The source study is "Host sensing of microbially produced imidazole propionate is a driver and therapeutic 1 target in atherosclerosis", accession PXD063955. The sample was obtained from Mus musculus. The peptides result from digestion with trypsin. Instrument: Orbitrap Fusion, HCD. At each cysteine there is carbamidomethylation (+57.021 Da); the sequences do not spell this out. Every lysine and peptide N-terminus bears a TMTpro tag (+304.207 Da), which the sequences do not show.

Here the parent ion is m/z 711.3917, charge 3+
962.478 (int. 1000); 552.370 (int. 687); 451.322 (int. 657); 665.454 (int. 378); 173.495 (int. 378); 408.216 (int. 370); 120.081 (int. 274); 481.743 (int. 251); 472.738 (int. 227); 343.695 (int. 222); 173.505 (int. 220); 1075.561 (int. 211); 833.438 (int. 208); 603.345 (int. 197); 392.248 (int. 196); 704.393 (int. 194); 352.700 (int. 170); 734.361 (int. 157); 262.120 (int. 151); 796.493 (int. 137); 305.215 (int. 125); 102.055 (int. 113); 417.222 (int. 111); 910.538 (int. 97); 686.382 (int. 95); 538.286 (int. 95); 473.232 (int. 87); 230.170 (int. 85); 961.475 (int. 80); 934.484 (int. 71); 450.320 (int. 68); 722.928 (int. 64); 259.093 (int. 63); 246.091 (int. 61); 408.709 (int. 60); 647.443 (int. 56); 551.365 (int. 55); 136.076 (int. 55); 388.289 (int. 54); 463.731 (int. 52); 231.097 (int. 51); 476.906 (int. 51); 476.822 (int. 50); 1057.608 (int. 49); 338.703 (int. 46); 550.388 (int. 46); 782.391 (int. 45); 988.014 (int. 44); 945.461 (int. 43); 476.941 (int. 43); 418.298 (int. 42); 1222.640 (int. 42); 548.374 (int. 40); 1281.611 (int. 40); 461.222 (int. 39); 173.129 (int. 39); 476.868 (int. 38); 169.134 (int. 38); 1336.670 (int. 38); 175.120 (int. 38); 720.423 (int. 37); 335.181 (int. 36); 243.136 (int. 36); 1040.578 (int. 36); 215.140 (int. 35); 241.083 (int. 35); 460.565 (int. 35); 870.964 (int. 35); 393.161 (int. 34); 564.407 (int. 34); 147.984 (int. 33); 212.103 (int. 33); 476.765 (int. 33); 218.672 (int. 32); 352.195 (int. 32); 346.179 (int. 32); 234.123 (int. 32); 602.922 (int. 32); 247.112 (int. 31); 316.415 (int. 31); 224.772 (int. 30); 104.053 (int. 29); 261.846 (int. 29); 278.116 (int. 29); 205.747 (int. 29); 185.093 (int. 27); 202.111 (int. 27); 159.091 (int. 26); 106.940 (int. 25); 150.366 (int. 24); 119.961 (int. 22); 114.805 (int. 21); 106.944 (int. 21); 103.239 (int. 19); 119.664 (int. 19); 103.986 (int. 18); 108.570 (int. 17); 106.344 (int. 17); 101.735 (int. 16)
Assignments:
102.055 imm. E
104.053 imm. M
120.081 imm. F
212.103 int(PN)
215.140 int(LT)
231.097 int(TE)
234.123 int(FN-28)
241.083 int(EE-18)
243.136 int(EI)
246.091 int(NM)
259.093 int(EE)
262.120 int(FN)
305.215 tag ion
346.179 int(MLT)
392.248 b1
393.161 int(FNM)
451.322 y1
552.370 y2
603.345 b3
647.443 y3-18
665.454 y3
686.382 b4-18
704.393 b4
796.493 y4
833.438 b5
870.964 y12^2
910.538 y5
934.484 a6
945.461 b6-17
962.478 b6
1040.578 y6-17
1057.608 y6
1075.561 b7
1222.640 b8
1336.670 b9
Interpretation: SPNTEEIFNMLTK
P(correct): 0.99
Elemental formula: C82[13C]14H156N18[15N]4O29S; Theoretical neutral mass: 2131.1480 Da; Precursor error: +2.5 ppm; Bond coverage: 11 of 12; Precursor neutral mass: 2131.153 Da